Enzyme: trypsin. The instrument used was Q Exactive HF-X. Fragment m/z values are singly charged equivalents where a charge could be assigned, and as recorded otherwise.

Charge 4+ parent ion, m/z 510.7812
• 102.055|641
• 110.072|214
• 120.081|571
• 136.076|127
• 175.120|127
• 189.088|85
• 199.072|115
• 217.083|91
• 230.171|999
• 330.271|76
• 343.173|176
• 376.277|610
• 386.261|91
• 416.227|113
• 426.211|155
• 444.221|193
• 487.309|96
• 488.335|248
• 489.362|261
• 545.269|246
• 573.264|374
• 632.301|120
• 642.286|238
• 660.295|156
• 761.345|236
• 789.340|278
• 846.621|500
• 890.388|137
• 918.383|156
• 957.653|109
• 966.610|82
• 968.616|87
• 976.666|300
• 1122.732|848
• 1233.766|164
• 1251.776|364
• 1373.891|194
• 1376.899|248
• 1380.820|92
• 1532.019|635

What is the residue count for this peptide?
13 residues long.

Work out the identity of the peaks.
imm. E at 102.055, imm. F at 120.081, int ES-CO at 189.088, int ES-H2O at 199.072, int ES at 217.083, whole tag at 230.171, b3 at 343.173, y1 at 376.277, a4 at 416.227, b4-H2O at 426.211, b4 at 444.221, int EK[TMT6plex] at 487.309, y4++ at 488.335, y2 at 489.362, a5 at 545.269, b5 at 573.264, a6 at 632.301, b6-H2O at 642.286, b6 at 660.295, a7 at 761.345, b7 at 789.340, y3 at 846.621, a8 at 890.388, b8 at 918.383, y4-H2O at 957.653, y5 at 1122.732, y6-H2O at 1233.766, y6 at 1251.776, y7 at 1380.820

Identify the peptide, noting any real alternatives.
RGETESEEFEK[TMT6plex]LK[TMT6plex]
Conf.: 0.99

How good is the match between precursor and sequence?
Calculation gives m/z 510.7808, hence an error of +0.8 ppm.

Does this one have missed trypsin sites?
Yes, 2: after R1 and K11.

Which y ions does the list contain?
y1, y2, y3, y4, y5, y6 and y7.